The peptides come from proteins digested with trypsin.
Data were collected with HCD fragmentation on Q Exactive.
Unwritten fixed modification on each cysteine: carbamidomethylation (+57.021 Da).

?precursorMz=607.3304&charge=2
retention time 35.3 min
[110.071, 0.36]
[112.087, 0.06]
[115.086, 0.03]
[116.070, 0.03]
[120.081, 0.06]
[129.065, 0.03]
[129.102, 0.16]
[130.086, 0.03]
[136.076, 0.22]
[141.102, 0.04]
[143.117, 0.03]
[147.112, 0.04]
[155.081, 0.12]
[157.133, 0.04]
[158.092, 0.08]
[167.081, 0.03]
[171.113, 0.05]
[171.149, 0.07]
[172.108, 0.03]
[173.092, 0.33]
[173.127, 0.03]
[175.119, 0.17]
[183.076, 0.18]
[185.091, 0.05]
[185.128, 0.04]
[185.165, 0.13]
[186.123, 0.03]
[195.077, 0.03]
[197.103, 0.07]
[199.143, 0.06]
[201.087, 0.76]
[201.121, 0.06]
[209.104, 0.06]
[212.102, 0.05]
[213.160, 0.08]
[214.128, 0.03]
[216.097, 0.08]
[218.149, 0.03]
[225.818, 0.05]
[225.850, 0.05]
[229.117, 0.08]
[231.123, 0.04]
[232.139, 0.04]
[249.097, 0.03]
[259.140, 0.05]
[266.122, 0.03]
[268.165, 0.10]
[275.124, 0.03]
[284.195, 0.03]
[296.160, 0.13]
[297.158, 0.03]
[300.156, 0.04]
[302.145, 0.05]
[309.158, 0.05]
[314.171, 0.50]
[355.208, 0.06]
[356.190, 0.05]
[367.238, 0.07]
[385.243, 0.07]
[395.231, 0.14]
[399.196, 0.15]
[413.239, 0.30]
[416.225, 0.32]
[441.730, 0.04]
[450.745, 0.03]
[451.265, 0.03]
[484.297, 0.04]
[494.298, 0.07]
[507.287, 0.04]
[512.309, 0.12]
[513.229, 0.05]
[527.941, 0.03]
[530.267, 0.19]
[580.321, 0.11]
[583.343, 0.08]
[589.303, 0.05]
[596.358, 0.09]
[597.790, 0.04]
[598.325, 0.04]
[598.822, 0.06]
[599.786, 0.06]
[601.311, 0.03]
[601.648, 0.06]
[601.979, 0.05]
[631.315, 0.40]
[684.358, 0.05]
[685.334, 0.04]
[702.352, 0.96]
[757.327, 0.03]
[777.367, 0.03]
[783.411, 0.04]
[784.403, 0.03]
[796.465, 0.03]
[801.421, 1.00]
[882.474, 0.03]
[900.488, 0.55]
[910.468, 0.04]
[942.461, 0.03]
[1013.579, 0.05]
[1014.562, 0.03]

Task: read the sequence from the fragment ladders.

The precursor at m/z 607.3304 with charge 2+ has a neutral mass of 1212.646 Da.

For the y series, read from the C-terminus and start from water plus a proton (19.018):
y1 175.119: +156.101 = R
y2 232.139: +57.020 = G
y4 416.225: +184.086 = tentatively P + S, order unknown
y5 530.267: +114.042 = N
y6 631.315: +101.048 = T
y7 702.352: +71.037 = A
y8 801.421: +99.069 = V
y9 900.488: +99.067 = V
y10 1013.579: +113.091 = L/I
Step from the last y ion to MH+: 200.07 = tentatively A + E, order unknown

Series: b; read from: N-terminus; start: a proton (1.007):
b2 201.087: +200.080 = tentatively A + E, order unknown
b3 314.171: +113.084 = L/I
b4 413.239: +99.068 = V
b5 512.309: +99.070 = V
b6 583.343: +71.034 = A

The steps fix (200.080 Da)LVVATN(184.086 Da)GR, where a mass stands for residues that they leave open. Each L may be isoleucine.

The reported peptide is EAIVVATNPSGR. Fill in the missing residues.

200.080 Da is EA, whose residues add up to 200.080.
184.086 Da is PS, whose residues add up to 184.085.
The whole peptide comes to 1212.646 Da, against 1212.646 measured.

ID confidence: very high, 99%
Peak identities: 112.087 (imm R-NH3), 143.117 (int(VA-CO)), 157.133 (int(AI-CO)), 158.092 (y1-NH3+), 167.081 (int(PS-H2O)), 171.113 (int(VA)), 171.149 (int(VV-CO)), 173.092 (a2+), 175.119 (y1+), 183.076 (b2-H2O+), 185.091 (int(PS)), 185.128 (int(AI)), 185.165 (int(IV-CO)), 199.143 (int(VV)), 201.087 (b2+), 212.102 (int(NP)), 213.160 (int(IV)), 214.128 (y2-H2O+), 216.097 (int(TN)), 232.139 (y2+), 284.195 (int(AIV)), 296.160 (b3-H2O+), 302.145 (y3-NH3+), 314.171 (b3+), 385.243 (a4+), 395.231 (b4-H2O+), 399.196 (y4-NH3+), 413.239 (b4+), 416.225 (y4+), 450.745 (y9++), 494.298 (b5-H2O+), 507.287 (y10++), 512.309 (b5+), 530.267 (y5+), 583.343 (b6+), 598.325 (prec-H2O++), 598.822 (prec-NH3++), 631.315 (y6+), 702.352 (y7+), 783.411 (y8-H2O+), 801.421 (y8+), 882.474 (y9-H2O+), 900.488 (y9+), 1013.579 (y10+)